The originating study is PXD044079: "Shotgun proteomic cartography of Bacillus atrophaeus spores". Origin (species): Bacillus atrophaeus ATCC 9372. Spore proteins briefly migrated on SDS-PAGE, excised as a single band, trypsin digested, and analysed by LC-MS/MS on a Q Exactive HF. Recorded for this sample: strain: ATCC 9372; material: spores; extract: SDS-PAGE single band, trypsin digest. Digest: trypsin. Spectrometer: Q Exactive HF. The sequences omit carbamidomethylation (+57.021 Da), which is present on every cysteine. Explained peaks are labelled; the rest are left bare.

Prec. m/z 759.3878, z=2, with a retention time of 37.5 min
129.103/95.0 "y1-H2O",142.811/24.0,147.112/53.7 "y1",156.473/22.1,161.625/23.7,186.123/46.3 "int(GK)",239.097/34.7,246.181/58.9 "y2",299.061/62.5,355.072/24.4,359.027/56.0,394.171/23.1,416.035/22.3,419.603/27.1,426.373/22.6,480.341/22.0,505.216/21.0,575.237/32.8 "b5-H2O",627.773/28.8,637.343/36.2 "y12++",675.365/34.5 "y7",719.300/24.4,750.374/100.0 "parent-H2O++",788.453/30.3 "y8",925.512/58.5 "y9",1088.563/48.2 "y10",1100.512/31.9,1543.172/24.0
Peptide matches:
1. EDGKYHLSGEGVVK [90%]
Modifications: none | Theoretical neutral mass: 1516.7522 Da | Precursor mass error: +5.8 ppm | Bonds covered: 7 of 13 | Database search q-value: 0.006 | Stretches of unproven order: E1-D2, G3-K4, S8-V12